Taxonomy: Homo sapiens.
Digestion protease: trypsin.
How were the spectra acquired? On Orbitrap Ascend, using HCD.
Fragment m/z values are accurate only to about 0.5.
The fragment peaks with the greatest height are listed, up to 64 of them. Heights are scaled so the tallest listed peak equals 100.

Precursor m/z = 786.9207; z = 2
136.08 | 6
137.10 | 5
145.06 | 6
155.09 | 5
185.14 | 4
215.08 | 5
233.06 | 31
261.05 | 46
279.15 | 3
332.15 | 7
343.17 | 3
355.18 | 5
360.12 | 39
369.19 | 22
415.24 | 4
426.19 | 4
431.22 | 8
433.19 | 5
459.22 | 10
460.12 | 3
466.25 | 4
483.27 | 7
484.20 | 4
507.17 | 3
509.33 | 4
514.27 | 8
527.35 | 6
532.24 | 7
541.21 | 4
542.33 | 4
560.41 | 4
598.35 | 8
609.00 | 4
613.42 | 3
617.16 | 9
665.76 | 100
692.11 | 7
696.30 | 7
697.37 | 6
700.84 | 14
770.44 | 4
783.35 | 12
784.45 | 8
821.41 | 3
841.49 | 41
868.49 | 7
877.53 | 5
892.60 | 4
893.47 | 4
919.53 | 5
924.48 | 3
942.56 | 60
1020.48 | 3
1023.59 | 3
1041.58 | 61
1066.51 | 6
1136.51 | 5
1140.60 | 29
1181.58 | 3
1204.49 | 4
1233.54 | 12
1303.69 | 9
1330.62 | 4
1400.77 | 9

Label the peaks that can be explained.
355.18,y3
483.27,y4
598.35,y5
697.37,y6
784.45,y7
841.49,y8
942.56,y9
1041.58,y10
1140.60,y11
1303.69,y12
1400.77,y13
700.84,y13++
433.19,b4
532.24,b5
466.25,y4-NH3
924.48,y9-H2O
1023.59,y10-H2O
415.24,b4-H2O
514.27,b5-H2O
613.42,b6-H2O
145.06,a2
136.08,imm. Y

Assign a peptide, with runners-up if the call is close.
TAPYVVTGSVDQTVK[+8.0142] 0.99

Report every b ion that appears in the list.
b4 and b5.

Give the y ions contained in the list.
y3, y4, y5, y6, y7, y8, y9, y10, y11, y12 and y13.

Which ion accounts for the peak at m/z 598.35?
m/z 598.35 represents y5, namely the last 5 residues (DQTVK), charge 1+.